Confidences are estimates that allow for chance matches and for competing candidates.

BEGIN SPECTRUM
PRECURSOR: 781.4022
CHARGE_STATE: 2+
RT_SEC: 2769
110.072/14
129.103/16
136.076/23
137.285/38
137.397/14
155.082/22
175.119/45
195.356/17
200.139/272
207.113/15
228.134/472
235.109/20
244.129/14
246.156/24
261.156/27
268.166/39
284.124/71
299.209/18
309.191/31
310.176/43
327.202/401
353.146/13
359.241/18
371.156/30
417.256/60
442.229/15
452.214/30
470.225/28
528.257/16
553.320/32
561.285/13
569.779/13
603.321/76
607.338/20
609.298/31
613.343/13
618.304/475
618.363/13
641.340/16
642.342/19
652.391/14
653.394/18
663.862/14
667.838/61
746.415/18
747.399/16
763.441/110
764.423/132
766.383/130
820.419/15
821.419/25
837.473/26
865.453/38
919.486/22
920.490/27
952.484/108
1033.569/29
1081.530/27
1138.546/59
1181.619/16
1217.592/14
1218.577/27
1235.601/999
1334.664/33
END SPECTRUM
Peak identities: {"immonium Y": 136.076, "internal PG": 155.082, "y1": 175.119, "a2": 200.139, "b2": 228.134, "internal PGE": 284.124, "a3": 299.209, "b3-H2O": 309.191, "b3-NH3": 310.176, "b3": 327.202, "internal PGES": 371.156, "y2": 417.256, "internal PGESV": 470.225, "y9++": 569.779, "y4": 603.321, "y10-H2O++": 609.298, "y10++": 618.304, "y11++": 667.838, "y5": 766.383, "y6": 865.453, "y7": 952.484, "y8": 1081.530, "y9": 1138.546, "y10-H2O": 1217.592, "y10-NH3": 1218.577, "y10": 1235.601, "y11": 1334.664}
Best hit: NLVPGESVYGEK[GG]R
Estimated probability: 99%
Mods: a diglycine remnant of ubiquitin on K12
Calculated monoisotopic mass: 1560.7896 Da
Mass error: +0.1 ppm
Matched intensity: 79%
Backbone bonds with an ion: 10 of 12
Protein: rRNA 2'-O-methyltransferase fibrillarin (A0A0F7SJM5)
Location: 113-125
Protein's organism: Phaffia rhodozyma
Measured neutral mass: 1560.790 Da
Order not shown by the fragments: N1-L2, G10-E11

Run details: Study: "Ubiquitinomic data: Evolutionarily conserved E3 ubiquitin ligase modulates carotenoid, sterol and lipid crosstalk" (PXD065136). The sample comes from Phaffia rhodozyma. Sample details: strain: CBS 6938; genotype: wild type; material: cells; time: 12 h culture; extract: K-ε-GG ubiquitin remnant peptide enrichment. Peptides were generated by digestion with trypsin. Precursors were fragmented using HCD; instrument: Q Exactive HF-X.